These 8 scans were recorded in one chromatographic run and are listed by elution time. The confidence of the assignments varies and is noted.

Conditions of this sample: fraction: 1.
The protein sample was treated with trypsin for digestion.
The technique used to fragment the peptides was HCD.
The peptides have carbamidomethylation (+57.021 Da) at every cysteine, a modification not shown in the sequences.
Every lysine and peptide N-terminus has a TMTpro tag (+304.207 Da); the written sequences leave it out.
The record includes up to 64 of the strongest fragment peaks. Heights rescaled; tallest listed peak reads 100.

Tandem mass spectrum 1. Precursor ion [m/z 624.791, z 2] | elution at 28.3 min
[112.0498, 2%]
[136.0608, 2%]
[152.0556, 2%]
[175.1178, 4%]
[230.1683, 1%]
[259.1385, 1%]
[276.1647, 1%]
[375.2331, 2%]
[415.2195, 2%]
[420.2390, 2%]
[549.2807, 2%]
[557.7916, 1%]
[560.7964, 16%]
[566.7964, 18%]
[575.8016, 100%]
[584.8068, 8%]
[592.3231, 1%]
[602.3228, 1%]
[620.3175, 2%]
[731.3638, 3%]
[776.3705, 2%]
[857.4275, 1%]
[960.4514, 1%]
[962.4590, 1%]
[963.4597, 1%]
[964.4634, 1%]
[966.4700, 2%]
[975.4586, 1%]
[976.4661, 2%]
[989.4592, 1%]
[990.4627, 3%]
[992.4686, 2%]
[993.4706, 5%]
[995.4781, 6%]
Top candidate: DEAS[Phospho]SVTR (prob. 45%); else DEASS[Phospho]VTR (prob. 40%); else other (prob. 15%)
Positional isomers that this scan does not fully resolve.
Annotation for the first candidate:
175.1178 y1
259.1385 y2-NH3
276.1647 y2
375.2331 y3
420.2390 b1
549.2807 b2
575.8016 precursor-H3PO4^2+
592.3231 a3
602.3228 y6-H3PO4
620.3175 b3
731.3638 y7-H3PO4
776.3705 b5-H3PO4

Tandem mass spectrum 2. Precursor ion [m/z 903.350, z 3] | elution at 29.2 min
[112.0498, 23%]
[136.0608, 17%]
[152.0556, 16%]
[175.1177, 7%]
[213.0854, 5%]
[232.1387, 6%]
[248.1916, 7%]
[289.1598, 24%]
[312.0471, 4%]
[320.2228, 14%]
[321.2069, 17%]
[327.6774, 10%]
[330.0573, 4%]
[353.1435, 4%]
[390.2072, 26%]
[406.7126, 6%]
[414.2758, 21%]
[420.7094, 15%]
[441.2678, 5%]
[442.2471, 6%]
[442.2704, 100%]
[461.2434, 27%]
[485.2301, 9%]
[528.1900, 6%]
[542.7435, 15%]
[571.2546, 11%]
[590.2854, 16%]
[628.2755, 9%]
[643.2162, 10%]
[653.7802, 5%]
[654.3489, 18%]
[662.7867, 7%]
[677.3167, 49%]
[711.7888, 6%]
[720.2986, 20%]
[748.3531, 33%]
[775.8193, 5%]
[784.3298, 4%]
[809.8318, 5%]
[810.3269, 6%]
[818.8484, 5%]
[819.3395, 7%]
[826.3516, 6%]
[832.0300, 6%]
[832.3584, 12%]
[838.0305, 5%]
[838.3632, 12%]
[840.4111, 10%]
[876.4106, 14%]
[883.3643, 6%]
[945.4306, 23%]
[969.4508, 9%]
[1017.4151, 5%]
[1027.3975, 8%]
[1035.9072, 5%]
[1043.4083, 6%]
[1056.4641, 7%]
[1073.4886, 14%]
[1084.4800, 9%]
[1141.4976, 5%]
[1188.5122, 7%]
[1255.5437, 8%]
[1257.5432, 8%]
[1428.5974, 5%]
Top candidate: HPDGEEDGNS[Phospho]DQS[Phospho]QASEATGGR (prob. 99%)
Formula: C93[13C]7H157N31[15N]2O51P2
Calculated monoisotopic mass: 2707.0357 Da
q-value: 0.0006
Order taken from the database: P2-D3, G4-E5, S10-Q12
Annotation:
175.1177 y1
213.0854 PD internal
232.1387 y2
289.1598 y3
327.6774 b3^2+
390.2072 y4
414.2758 a1
420.7094 b5^2+
442.2704 b1
461.2434 y5
485.2301 b6^2+
528.1900 PDGEE internal
542.7435 b7^2+
571.2546 b8^2+
590.2854 y6
628.2755 b9^2+
643.2162 PDGEED internal
654.3489 b3
662.7867 b10-H3PO4^2+
677.3167 y7
720.2986 b11-H3PO4^2+
748.3531 y8
784.3298 b12-H3PO4^2+
840.4111 b5
876.4106 y9
945.4306 y10-H3PO4
969.4508 b6
1043.4083 y10
1073.4886 y11-H3PO4
1084.4800 b7
1141.4976 b8
1188.5122 y12-H3PO4
1255.5437 b9

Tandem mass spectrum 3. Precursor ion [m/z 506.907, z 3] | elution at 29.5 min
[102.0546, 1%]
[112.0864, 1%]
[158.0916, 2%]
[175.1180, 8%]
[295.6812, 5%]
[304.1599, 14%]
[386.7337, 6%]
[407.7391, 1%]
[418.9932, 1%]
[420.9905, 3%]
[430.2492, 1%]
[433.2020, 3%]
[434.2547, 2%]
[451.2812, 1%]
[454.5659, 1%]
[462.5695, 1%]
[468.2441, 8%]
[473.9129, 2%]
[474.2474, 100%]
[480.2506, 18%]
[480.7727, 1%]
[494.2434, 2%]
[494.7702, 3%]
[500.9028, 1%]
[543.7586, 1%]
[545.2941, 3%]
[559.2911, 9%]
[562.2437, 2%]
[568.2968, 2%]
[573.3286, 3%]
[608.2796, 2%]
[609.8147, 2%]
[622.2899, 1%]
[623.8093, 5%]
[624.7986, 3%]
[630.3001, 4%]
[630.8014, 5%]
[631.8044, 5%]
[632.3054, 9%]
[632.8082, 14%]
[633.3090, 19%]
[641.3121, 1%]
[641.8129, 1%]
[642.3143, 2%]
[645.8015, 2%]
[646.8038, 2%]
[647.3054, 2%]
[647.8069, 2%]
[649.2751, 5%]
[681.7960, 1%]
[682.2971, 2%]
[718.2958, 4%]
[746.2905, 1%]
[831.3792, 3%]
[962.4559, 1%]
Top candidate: ERIS[Phospho]SEEER (prob. 98%)
Formula: C52[13C]7H101N16[15N]2O26P
Calculated monoisotopic mass: 1517.7048 Da
Order taken from the database: I3-S4
Annotation:
102.0546 immonium E
112.0864 immonium R-NH3
158.0916 y1-NH3
175.1180 y1
295.6812 b2^2+
304.1599 y2
386.7337 b4-H3PO4^2+
430.2492 b5-H3PO4^2+
433.2020 y3
434.2547 b1
474.2474 precursor-H3PO4^3+
494.2434 y8-H3PO4^2+
494.7702 b6-H3PO4^2+
500.9028 precursor-H2O^3+
543.7586 b6^2+
559.2911 b7-H3PO4^2+
562.2437 y4
573.3286 b2-NH3
608.2796 b7^2+
623.8093 b8-H3PO4^2+
649.2751 y5
718.2958 y6-H3PO4
831.3792 y7-H3PO4

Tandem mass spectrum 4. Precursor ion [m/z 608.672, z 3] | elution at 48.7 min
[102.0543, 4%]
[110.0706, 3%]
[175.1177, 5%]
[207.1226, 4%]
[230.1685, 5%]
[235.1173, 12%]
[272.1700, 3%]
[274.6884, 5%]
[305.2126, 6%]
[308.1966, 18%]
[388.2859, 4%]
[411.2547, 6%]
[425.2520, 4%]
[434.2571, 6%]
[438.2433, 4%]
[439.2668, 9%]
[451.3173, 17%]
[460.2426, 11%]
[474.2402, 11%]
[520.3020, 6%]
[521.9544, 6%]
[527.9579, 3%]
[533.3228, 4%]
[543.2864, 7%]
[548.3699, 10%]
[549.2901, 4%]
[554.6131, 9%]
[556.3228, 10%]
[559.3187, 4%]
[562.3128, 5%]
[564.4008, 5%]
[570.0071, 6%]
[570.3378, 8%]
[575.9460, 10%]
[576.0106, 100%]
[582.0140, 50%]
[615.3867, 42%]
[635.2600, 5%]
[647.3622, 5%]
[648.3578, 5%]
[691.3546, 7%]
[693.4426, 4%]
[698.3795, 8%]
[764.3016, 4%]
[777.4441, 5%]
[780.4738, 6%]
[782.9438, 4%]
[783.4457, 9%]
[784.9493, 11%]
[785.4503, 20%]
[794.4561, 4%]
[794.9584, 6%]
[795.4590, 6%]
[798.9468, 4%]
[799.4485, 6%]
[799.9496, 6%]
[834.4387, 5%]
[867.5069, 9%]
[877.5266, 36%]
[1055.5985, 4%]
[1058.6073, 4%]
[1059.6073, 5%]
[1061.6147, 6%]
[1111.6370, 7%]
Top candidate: RAT[Phospho]PHPSELK (prob. 98%)
Formula: C65[13C]14H133N18[15N]4O24P
Calculated monoisotopic mass: 1822.9952 Da
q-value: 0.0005
Order taken from the database: R1-T3, P4-H5
Annotation:
102.0543 immonium E
110.0706 immonium H
207.1226 PH-CO internal
235.1173 PH internal
305.2126 tag ion
308.1966 b3-H3PO4^2+
425.2520 b5-H3PO4^2+
439.2668 y5^2+
451.3173 y1
474.2402 b5^2+
556.3228 y7^2+
564.4008 y2
576.0106 precursor-H3PO4^3+
615.3867 b3-H3PO4
693.4426 y3
780.4738 y4
877.5266 y5
1111.6370 y7

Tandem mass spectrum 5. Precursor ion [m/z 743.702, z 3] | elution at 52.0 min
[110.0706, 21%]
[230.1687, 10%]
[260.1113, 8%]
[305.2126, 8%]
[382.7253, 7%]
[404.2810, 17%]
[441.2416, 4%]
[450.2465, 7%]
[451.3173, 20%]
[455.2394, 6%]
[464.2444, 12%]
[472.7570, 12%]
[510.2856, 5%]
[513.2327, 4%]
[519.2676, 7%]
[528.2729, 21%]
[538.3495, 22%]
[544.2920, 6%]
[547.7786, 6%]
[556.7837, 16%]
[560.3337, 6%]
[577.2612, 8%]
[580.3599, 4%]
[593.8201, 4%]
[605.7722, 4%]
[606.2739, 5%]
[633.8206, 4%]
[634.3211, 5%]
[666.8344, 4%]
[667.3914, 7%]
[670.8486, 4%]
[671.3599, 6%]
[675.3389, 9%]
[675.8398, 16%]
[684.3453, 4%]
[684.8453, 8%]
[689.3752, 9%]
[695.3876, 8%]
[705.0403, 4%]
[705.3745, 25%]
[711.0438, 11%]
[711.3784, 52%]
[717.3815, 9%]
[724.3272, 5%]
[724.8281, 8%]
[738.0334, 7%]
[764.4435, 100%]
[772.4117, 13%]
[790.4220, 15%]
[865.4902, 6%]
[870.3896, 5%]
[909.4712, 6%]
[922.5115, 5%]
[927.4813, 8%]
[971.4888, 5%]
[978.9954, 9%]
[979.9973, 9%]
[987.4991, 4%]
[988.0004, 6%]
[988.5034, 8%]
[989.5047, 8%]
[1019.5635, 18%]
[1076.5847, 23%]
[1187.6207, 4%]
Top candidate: VSS[Phospho]ETHQGPGTPESK (prob. 60%); else VS[Phospho]SETHQGPGTPESK (prob. 35%)
Positional isomers that this scan does not fully resolve.
Annotation for the first candidate:
110.0706 immonium H
305.2126 tag ion
382.7253 y4^2+
404.2810 b1
451.3173 y1
464.2444 b6-H3PO4^2+
510.2856 y7^2+
513.2327 b6^2+
528.2729 b7-H3PO4^2+
538.3495 y2
556.7837 b8-H3PO4^2+
560.3337 b3-H3PO4
577.2612 b7^2+
593.8201 y9-H2O^2+
605.7722 b8^2+
606.2739 b8^2+ isotope
633.8206 b10-H3PO4^2+
634.3211 b10-H3PO4^2+ isotope
667.3914 y3
671.3599 y10^2+
684.3453 b11-H3PO4^2+
689.3752 b4-H3PO4
711.0438 precursor-H3PO4^3+
724.3272 b11-H2O^2+
724.8281 b11-H2O^2+ isotope
738.0334 precursor-NH3^3+
764.4435 y4
790.4220 b5-H3PO4
865.4902 y5
870.3896 b5-H2O
922.5115 y6
927.4813 b6-H3PO4
1019.5635 y7
1076.5847 y8
1187.6207 y9-NH3

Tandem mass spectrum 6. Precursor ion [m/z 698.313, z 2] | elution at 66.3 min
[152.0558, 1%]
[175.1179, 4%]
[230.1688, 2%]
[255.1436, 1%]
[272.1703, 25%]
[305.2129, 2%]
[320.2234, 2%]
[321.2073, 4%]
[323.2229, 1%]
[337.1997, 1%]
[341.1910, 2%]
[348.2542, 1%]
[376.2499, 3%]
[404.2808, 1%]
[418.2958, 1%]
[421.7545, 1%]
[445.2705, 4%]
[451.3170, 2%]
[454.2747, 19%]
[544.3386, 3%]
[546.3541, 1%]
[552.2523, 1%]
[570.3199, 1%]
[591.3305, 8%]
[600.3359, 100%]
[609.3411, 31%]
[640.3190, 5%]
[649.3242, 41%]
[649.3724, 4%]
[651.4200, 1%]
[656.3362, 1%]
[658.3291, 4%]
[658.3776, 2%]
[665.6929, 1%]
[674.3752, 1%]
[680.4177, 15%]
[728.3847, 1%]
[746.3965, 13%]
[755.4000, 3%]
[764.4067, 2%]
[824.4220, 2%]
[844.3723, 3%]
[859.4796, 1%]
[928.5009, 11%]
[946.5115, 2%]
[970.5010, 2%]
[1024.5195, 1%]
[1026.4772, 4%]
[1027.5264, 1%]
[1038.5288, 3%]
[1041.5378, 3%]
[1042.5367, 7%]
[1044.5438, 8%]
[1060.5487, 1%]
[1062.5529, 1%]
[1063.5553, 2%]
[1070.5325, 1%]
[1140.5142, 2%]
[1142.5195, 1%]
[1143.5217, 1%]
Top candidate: AS[Phospho]VSDLS[Phospho]PR (prob. 99%)
Formula: C46[13C]7H93N13[15N]2O24P2
Calculated monoisotopic mass: 1394.6169 Da
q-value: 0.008
Order taken from the database: S2-D5, L6-S7
Annotation:
175.1179 y1
255.1436 y2-NH3
272.1703 y2
305.2129 tag ion
341.1910 y3-H3PO4
348.2542 a1
376.2499 b1
445.2705 b2-H3PO4
454.2747 y4-H3PO4
544.3386 b3-H3PO4
552.2523 y4
649.3242 precursor-H3PO4^2+
656.3362 y6-H3PO4
746.3965 b5-H3PO4
755.4000 y7-H3PO4
844.3723 b5
859.4796 b6-H3PO4
1026.4772 b7-H3PO4

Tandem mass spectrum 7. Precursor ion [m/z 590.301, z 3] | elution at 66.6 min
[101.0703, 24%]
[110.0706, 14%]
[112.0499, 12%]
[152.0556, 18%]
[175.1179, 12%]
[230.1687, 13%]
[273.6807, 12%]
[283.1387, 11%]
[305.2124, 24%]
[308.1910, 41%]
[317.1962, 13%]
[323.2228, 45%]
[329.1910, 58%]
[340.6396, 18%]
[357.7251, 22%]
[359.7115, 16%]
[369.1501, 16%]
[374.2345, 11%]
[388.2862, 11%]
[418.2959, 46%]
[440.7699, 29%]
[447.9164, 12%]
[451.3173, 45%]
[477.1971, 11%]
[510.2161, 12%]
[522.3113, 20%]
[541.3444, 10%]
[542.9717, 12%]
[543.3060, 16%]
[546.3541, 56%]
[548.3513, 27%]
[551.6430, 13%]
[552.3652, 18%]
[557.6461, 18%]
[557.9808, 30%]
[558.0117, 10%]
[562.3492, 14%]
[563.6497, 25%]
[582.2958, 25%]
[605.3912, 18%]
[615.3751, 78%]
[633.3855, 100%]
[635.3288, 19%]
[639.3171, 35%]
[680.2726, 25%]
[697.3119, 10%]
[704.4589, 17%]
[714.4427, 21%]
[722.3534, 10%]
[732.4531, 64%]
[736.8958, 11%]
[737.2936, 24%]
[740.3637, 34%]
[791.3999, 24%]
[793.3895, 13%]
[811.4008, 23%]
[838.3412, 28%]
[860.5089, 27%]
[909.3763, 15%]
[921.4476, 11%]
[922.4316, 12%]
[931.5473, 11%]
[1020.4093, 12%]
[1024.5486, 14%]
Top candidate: LQSVQATGPSS[Phospho]PGR (prob. 90%); else LQSVQATGPS[Phospho]SPGR (prob. 5%)
Positional isomers that this scan does not fully resolve.
Formula: C65[13C]7H123N20[15N]2O27P
Calculated monoisotopic mass: 1767.8841 Da
Order taken from the database: P9-S11, P12-G13
Annotation for the first candidate:
101.0703 immonium Q
175.1179 y1
305.2124 tag ion
329.1910 y3
340.6396 y6^2+
369.1501 y7^2+
418.2959 b1
510.2161 y10-H2O^2+
546.3541 b2
582.2958 y6-H3PO4
605.3912 a3
615.3751 b3-H2O
633.3855 b3
639.3171 y7-H3PO4
680.2726 y6
704.4589 a4
714.4427 b4-H2O
732.4531 b4
737.2936 y7
740.3637 y8-H3PO4
811.4008 y9-H3PO4
838.3412 y8
860.5089 b5
909.3763 y9
931.5473 b6
1020.4093 y10-NH3

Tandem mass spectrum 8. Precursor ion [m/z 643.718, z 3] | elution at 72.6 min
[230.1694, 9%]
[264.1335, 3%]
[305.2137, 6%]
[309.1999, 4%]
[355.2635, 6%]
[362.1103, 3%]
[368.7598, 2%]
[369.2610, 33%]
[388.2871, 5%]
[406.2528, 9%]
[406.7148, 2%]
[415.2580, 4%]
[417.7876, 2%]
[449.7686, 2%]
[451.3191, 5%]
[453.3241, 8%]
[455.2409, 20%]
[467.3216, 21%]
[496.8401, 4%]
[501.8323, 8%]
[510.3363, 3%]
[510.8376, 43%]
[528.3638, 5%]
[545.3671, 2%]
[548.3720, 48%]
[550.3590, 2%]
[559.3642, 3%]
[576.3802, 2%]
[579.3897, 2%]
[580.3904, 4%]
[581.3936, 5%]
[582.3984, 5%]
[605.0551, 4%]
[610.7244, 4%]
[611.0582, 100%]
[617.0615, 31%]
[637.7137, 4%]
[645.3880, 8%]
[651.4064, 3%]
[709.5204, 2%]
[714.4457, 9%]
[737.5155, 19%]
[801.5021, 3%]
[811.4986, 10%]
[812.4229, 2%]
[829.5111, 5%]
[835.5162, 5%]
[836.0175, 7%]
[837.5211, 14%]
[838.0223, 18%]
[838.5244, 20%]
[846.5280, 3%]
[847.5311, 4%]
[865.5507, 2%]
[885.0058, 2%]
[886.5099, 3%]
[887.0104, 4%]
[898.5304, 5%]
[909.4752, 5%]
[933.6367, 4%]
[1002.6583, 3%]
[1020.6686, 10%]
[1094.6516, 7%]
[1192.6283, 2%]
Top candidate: KPVSPPS[Phospho]PK (prob. 99%)
Formula: C67[13C]21H149N14[15N]6O24P
Calculated monoisotopic mass: 1928.1318 Da
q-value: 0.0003
Order taken from the database: P6-S7
Annotation:
305.2137 tag ion
309.1999 y3-H3PO4^2+
362.1103 PPS[Phospho] internal
369.2610 b1^2+
406.2528 y5-H3PO4^2+
406.7148 y4^2+
417.7876 b2^2+
449.7686 y6-H3PO4^2+
451.3191 y1
455.2409 y5^2+
467.3216 b3^2+
501.8323 b4-H2O^2+
510.8376 b4^2+
548.3720 y2
550.3590 b5-H2O^2+
559.3642 b5^2+
611.0582 precursor-H3PO4^3+
637.7137 precursor-H2O^3+
709.5204 a1
714.4457 y4-H3PO4
737.5155 b1
811.4986 y5-H3PO4
812.4229 y4
898.5304 y6-H3PO4
909.4752 y5
933.6367 b3
1002.6583 b4-H2O
1020.6686 b4
1094.6516 y8-H3PO4
1192.6283 y8